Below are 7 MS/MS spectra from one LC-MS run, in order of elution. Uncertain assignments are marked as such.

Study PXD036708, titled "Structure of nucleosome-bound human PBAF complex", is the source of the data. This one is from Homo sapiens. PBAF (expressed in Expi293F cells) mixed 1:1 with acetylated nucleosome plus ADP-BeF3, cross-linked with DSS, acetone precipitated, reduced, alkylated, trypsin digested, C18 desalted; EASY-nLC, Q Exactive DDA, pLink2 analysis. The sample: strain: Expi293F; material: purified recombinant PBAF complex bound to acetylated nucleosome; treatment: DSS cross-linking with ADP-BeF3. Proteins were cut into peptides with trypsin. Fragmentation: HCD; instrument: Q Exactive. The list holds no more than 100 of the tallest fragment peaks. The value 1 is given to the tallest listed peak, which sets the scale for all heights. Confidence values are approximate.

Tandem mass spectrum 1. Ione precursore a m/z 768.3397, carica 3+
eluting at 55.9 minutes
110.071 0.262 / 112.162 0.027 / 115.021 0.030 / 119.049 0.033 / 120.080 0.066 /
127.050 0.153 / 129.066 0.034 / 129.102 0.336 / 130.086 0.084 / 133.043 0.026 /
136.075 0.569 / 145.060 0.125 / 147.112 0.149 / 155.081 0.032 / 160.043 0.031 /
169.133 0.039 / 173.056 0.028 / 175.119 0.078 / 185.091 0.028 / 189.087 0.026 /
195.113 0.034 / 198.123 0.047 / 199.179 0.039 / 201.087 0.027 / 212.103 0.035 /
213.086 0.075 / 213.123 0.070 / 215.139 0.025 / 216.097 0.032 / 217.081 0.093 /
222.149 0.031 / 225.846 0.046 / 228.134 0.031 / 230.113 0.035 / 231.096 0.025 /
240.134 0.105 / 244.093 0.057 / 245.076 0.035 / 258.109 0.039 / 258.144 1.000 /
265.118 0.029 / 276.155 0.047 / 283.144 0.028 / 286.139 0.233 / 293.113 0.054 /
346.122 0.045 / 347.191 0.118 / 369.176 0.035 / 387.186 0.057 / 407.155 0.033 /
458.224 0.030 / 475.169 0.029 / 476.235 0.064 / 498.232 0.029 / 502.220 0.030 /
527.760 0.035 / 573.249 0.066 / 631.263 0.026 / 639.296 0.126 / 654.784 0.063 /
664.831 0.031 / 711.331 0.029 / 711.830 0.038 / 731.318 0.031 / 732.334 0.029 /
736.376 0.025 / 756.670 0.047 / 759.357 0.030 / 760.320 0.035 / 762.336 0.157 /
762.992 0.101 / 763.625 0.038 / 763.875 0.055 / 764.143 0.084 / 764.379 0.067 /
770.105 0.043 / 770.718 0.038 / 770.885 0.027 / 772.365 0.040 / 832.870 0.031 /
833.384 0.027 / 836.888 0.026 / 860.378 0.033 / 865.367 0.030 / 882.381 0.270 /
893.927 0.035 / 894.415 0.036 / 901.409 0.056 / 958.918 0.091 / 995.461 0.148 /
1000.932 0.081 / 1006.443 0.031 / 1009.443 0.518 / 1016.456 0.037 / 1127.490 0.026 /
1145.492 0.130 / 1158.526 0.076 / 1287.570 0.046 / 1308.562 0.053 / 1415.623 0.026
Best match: (cam)-DLTDEEKQEYLNEYEAEK (0.65); D(cam)LTDEEKQEYLNEYEAEK (0.20)
Localization is not certain.
Species: Homo sapiens
Measured neutral mass: 2301.997 Da
Fragment ions under the best match: 129.102 -> y1-H2O | 130.086 -> y1-NH3 | 136.075 -> imm(Y) | 145.060 -> a1 | 147.112 -> y1 | 173.056 -> b1 | 189.087 -> int TD-CO | 201.087 -> int EA | 215.139 -> int LT | 216.097 -> int NE-CO | 217.081 -> int TD | 228.134 -> int LN | 230.113 -> int QE-CO | 244.093 -> int NE | 245.076 -> int DE | 258.109 -> int QE | 258.144 -> a2 | 265.118 -> int EY-CO | 276.155 -> y2 | 286.139 -> b2 | 293.113 -> int EY | 346.122 -> int TDE | 347.191 -> y3 | 369.176 -> b3-H2O | 387.186 -> b3 | 407.155 -> int NEY | 458.224 -> y4-H2O | 475.169 -> int TDEE | 476.235 -> y4 | 498.232 -> y8++ | 502.220 -> b4 | 573.249 -> b9++ | 631.263 -> b5 | 639.296 -> y5 | 654.784 -> b10++ | 711.331 -> b11++ | 711.830 -> b11++ isotope | 762.336 -> p-H2O+++ | 772.365 -> y12++ | 832.870 -> b13++ | 836.888 -> y13++ | 865.367 -> y7-NH3 | 882.381 -> y7 | 901.409 -> y14++ | 958.918 -> y15++ | 995.461 -> y8 | 1000.932 -> y16-NH3++ | 1009.443 -> y16++ | 1016.456 -> b8 | 1127.490 -> b9-H2O | 1145.492 -> b9 | 1158.526 -> y9 | 1287.570 -> y10 | 1308.562 -> b10 | 1415.623 -> y11

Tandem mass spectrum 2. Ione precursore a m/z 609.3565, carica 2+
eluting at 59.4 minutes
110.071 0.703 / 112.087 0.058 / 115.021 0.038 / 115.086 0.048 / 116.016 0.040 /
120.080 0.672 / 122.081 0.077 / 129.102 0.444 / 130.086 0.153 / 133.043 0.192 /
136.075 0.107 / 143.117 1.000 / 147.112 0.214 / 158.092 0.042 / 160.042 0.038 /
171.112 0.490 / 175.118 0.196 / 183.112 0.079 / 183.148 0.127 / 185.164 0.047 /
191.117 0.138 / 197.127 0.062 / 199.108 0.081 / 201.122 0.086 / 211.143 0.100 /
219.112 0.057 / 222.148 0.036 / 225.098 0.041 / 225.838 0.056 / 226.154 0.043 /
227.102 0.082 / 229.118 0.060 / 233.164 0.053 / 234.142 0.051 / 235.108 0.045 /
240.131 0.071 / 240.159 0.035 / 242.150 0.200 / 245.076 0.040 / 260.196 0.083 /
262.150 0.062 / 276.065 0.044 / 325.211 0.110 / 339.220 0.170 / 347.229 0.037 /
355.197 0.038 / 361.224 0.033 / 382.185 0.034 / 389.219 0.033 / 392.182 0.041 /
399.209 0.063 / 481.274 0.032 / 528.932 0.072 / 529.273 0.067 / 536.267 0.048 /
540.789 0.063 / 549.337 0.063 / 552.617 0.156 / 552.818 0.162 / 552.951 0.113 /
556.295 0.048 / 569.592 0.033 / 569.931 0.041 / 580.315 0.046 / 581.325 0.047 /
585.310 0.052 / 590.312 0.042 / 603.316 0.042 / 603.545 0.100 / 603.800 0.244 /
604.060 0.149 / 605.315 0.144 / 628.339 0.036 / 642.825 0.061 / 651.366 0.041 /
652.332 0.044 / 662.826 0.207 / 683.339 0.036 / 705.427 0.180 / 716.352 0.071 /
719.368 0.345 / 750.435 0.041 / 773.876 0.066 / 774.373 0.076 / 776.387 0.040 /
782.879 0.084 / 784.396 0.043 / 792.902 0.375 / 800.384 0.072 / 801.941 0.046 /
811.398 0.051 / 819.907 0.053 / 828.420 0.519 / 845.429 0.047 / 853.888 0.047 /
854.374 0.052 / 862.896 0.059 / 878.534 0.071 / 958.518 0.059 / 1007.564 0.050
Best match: LPEKVEYVIK (0.90)
Measured neutral mass: 1216.698 Da
Fragment ions: 129.102 -> y1-H2O | 130.086 -> y1-NH3 | 136.075 -> imm(Y) | 147.112 -> y1 | 183.148 -> a2 | 211.143 -> b2 | 260.196 -> y2 | 549.337 -> b5-H2O | 552.818 -> y9++ | 651.366 -> y5 | 750.435 -> y6 | 878.534 -> y7 | 958.518 -> b8 | 1007.564 -> y8

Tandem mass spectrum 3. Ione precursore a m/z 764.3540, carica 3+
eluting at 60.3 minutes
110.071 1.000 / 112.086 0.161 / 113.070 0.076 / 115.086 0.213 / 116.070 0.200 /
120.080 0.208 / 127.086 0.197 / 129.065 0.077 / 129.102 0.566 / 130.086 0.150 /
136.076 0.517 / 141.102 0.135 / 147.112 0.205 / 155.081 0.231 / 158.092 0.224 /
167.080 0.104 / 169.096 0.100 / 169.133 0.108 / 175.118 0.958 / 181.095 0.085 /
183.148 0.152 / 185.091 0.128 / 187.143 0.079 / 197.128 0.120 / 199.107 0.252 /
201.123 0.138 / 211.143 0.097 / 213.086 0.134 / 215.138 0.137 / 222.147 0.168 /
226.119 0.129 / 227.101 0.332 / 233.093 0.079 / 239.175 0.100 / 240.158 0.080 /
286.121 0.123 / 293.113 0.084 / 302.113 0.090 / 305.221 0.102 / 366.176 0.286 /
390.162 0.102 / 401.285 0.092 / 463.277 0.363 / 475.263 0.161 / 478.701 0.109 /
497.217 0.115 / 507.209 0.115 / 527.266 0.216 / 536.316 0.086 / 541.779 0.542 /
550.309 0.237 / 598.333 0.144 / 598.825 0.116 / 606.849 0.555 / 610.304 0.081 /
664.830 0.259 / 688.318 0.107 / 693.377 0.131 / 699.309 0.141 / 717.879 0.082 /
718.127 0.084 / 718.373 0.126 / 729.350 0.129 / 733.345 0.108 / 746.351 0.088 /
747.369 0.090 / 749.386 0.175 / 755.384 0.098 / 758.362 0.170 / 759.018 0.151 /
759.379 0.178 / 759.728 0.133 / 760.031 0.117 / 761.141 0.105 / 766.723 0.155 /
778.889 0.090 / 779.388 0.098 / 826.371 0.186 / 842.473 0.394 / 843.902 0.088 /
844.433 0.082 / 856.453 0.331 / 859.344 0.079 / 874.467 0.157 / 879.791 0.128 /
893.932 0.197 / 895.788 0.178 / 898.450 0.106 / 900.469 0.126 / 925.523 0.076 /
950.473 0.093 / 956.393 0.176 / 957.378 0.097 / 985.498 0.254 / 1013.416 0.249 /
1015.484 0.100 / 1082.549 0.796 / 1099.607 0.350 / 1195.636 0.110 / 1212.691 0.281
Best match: LDHMLTDPLELGPC(cam)GDGHGTR (0.99)
Species: Homo sapiens
Measured neutral mass: 2290.040 Da
Fragment ions: 110.071 -> imm(H) | 112.086 -> imm(R-NH3) | 158.092 -> y1-NH3 | 175.118 -> y1 | 201.123 -> a2 | 366.176 -> b3 | 478.701 -> y9++ | 497.217 -> b4 | 507.209 -> y10++ | 527.266 -> y5 | 610.304 -> b5 | 688.318 -> y19+++ | 699.309 -> y7 | 733.345 -> y14++ | 758.362 -> p-H2O+++ | 826.371 -> b7 | 859.344 -> y8 | 956.393 -> y9 | 1013.416 -> y10

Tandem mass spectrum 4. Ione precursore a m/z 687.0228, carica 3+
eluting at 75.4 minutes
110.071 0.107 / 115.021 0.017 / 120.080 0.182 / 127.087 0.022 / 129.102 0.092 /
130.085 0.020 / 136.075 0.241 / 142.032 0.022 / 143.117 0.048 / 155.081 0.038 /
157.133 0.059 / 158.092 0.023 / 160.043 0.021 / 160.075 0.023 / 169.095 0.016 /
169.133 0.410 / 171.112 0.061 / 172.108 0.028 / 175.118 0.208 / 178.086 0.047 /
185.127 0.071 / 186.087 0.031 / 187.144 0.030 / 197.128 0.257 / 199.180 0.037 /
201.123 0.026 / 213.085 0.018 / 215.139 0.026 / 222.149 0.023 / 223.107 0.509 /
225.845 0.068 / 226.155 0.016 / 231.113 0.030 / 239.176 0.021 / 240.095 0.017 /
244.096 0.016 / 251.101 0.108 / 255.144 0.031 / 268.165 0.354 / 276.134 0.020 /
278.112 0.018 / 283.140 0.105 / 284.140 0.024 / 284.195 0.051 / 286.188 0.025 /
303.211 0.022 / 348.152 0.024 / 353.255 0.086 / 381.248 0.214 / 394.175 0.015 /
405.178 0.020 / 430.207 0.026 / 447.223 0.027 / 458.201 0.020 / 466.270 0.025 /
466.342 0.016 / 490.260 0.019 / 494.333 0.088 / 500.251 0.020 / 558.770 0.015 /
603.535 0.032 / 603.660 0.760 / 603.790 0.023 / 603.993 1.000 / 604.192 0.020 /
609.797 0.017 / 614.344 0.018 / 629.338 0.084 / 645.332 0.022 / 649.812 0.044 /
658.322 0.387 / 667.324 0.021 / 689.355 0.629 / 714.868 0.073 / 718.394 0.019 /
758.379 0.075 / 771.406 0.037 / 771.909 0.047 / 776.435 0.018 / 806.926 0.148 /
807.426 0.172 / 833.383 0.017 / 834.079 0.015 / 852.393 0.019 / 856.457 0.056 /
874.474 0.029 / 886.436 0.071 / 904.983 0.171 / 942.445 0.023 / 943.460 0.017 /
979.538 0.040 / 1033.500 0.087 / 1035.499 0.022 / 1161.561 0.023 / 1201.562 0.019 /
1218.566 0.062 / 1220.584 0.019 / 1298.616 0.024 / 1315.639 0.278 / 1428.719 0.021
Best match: SYPVALIPGQFQEYYKR (0.99)
Species: Homo sapiens
Measured neutral mass: 2058.047 Da
Fragment ions: 120.080 -> imm(F) | 136.075 -> imm(Y) | 158.092 -> y1-NH3 | 175.118 -> y1 | 223.107 -> a2 | 251.101 -> b2 | 268.165 -> int PVA | 283.140 -> int PGQ | 284.195 -> int VAL | 286.188 -> y2-NH3 | 303.211 -> y2 | 348.152 -> b3 | 381.248 -> int PVAL | 405.178 -> int FQE | 430.207 -> int PGQF | 447.223 -> b4 | 466.270 -> y3 | 494.333 -> int PVALI | 500.251 -> b5-H2O | 603.660 -> y15+++ | 603.993 -> y15+++ isotope | 609.797 -> y9++ | 629.338 -> y4 | 649.812 -> y10-NH3++ | 658.322 -> y10++ | 714.868 -> y11++ | 758.379 -> y5 | 771.406 -> y12++ | 771.909 -> y12++ isotope | 806.926 -> y13++ | 807.426 -> y13++ isotope | 856.457 -> y14++ | 886.436 -> y6 | 904.983 -> y15++ | 1033.500 -> y7 | 1161.561 -> y8 | 1201.562 -> y9-NH3 | 1298.616 -> y10-NH3 | 1315.639 -> y10 | 1428.719 -> y11

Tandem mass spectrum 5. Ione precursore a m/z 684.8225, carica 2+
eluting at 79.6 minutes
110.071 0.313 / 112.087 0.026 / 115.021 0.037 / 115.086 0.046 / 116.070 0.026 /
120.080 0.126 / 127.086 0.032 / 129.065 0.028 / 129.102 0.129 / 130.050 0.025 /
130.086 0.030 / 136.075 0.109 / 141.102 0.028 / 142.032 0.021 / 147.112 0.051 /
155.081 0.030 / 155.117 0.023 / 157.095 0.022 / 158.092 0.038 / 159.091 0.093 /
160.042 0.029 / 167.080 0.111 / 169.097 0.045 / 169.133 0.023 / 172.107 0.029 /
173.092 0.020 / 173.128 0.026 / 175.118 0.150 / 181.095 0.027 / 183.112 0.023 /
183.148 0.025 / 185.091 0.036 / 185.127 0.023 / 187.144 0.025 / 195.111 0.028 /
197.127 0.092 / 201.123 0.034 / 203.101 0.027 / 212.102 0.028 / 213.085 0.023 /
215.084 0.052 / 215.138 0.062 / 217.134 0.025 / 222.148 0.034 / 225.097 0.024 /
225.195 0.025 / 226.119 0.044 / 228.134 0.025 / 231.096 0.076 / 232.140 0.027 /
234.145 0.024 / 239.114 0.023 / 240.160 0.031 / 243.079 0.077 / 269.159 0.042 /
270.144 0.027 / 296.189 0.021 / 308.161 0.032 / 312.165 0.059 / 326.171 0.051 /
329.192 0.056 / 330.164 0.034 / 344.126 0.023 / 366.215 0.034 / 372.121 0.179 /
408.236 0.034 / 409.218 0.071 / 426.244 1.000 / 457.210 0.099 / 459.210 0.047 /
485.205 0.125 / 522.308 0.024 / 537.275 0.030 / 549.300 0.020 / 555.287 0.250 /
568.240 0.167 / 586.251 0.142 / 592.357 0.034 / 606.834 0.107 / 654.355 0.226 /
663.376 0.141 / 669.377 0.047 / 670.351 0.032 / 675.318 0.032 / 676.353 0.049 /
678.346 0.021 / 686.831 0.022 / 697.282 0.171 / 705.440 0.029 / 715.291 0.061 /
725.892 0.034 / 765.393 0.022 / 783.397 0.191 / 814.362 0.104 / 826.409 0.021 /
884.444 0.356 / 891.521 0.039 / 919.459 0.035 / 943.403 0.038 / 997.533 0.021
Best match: (pyro)-EMEITEVEPPGR (0.75)
Measured neutral mass: 1367.630 Da
Fragment ions: 112.087 -> imm(R-NH3) | 127.086 -> int PG-CO | 155.081 -> int PG | 158.092 -> y1-NH3 | 175.118 -> y1 | 187.144 -> int IT-CO | 195.111 -> int PP | 197.127 -> int IT-H2O | 203.101 -> int TE-CO | 213.085 -> int TE-H2O | 215.084 -> a2 | 215.138 -> int IT | 231.096 -> int TE | 232.140 -> y2 | 243.079 -> b2 | 308.161 -> int VEP-H2O | 312.165 -> y3-NH3 | 326.171 -> int VEP | 329.192 -> y3 | 330.164 -> int TEV | 344.126 -> a3 | 372.121 -> b3 | 408.236 -> y4-H2O | 409.218 -> y4-NH3 | 426.244 -> y4 | 457.210 -> a4 | 459.210 -> int TEVE | 485.205 -> b4 | 537.275 -> y5-H2O | 555.287 -> y5 | 568.240 -> b5-H2O | 586.251 -> b5 | 654.355 -> y6 | 697.282 -> b6-H2O | 715.291 -> b6 | 765.393 -> y7-H2O | 783.397 -> y7 | 814.362 -> b7 | 884.444 -> y8 | 943.403 -> b8 | 997.533 -> y9

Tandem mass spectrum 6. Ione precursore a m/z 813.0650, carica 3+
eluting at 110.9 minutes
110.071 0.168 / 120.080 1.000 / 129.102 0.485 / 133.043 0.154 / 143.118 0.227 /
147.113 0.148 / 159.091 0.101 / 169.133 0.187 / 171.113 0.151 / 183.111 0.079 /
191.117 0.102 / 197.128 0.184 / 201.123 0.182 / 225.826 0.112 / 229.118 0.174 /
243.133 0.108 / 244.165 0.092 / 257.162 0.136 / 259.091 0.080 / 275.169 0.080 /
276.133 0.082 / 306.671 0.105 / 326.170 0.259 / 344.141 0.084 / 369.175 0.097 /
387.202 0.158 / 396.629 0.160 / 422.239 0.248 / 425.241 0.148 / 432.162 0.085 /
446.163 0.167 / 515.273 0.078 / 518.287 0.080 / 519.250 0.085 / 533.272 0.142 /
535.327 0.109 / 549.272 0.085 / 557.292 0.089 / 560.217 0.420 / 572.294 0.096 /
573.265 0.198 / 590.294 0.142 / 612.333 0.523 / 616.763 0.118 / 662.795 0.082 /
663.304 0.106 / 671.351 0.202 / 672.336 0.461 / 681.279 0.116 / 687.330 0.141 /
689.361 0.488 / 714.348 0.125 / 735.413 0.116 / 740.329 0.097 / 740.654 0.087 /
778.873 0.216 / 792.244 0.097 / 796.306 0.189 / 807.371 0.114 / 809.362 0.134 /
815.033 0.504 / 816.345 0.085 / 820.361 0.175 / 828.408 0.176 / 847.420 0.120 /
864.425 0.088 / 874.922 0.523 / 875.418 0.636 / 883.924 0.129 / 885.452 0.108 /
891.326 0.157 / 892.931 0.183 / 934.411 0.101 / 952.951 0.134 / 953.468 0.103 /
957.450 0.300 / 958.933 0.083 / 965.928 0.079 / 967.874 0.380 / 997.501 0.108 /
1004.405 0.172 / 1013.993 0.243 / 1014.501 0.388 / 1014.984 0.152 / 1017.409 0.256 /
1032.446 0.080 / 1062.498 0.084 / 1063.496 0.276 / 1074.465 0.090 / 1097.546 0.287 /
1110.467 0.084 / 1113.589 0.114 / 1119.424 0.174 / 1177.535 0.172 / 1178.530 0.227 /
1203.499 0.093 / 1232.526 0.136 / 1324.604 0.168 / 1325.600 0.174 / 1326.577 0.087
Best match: AVTNFGVPVEVFDSE(-h2o)EAEIFQK (0.30); AVTNFGVPVEVFDS(-h2o)EEAEIFQK (0.25); AVTNFGVPVEVFD(-h2o)SEEAEIFQK (0.20); AVTNFGVPVEVFDSEE(-h2o)AEIFQK (0.10)
Localization is not certain.
Species: Homo sapiens
Measured neutral mass: 2436.173 Da
Fragment ions under the best match: 120.080 -> imm(F) | 129.102 -> y1-H2O | 143.118 -> a2 | 147.113 -> y1 | 171.113 -> b2 | 244.165 -> a3 | 257.162 -> y2-H2O | 275.169 -> y2 | 326.170 -> int PVE | 369.175 -> b4-NH3 | 422.239 -> y3 | 425.241 -> int VPVE | 533.272 -> b5 | 535.327 -> y4 | 573.265 -> b6-NH3 | 590.294 -> b6 | 671.351 -> b7-H2O | 672.336 -> b7-NH3 | 687.330 -> int PVEVFD | 689.361 -> b7 | 847.420 -> y7-NH3 | 874.922 -> y15++ | 875.418 -> y15++ isotope | 997.501 -> b10-NH3 | 1062.498 -> y9 | 1113.589 -> b11 | 1177.535 -> y10 | 1178.530 -> y10 isotope | 1324.604 -> y11 | 1325.600 -> y11 isotope

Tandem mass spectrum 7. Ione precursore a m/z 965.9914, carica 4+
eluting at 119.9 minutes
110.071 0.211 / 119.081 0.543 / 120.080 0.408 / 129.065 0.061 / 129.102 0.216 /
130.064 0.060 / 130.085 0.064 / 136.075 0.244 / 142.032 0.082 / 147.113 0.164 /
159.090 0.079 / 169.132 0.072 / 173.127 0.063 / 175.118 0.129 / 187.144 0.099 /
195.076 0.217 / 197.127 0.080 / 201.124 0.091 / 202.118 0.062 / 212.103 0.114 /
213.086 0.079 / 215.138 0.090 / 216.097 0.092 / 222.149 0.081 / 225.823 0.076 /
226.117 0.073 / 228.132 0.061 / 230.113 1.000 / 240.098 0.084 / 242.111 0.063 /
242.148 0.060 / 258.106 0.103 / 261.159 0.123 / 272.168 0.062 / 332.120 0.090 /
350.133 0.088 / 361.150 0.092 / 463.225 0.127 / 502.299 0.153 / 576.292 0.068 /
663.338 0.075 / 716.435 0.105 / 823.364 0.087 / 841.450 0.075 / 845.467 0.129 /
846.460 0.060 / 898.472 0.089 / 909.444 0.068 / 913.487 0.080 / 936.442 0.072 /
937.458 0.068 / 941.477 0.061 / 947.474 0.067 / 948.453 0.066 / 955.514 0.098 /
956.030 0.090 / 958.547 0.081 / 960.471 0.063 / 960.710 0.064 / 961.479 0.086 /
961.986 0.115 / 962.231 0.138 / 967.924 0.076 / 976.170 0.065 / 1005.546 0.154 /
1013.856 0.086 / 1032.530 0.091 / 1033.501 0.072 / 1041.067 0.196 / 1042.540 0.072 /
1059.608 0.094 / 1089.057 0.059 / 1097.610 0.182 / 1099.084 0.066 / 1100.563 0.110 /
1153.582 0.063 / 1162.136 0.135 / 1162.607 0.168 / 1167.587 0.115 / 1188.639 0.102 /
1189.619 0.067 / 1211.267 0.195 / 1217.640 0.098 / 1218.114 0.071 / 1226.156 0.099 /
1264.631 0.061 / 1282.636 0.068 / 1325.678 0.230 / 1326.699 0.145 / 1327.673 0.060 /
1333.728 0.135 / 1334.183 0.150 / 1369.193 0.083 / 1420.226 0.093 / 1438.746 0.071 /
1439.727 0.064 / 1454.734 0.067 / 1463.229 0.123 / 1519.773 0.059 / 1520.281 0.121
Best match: TQMN(deam)SFLLSTASQQEIATLDNKIHETIETINQLK (0.90)
Species: Homo sapiens
Measured neutral mass: 3859.936 Da
Fragment ions: 110.071 -> imm(H) | 120.080 -> imm(F) | 129.102 -> y1-H2O | 130.085 -> y1-NH3 | 147.113 -> y1 | 202.118 -> a2 | 212.103 -> b2-H2O | 213.086 -> b2-NH3 | 230.113 -> b2 | 350.133 -> int N(deam)SF | 361.150 -> b3 | 502.299 -> y4 | 716.435 -> y6 | 823.364 -> b7 | 845.467 -> y7 | 898.472 -> y15++ | 936.442 -> b8 | 958.547 -> y8 | 961.479 -> p-H2O++++ | 1005.546 -> y17++ | 1041.067 -> y18++ | 1059.608 -> y9 | 1097.610 -> y19++ | 1162.136 -> y20++ | 1167.587 -> y31+++ | 1188.639 -> y10 | 1211.267 -> y32+++ | 1217.640 -> y21-NH3++ | 1226.156 -> y21++ | 1333.728 -> y23++ | 1454.734 -> y26-NH3++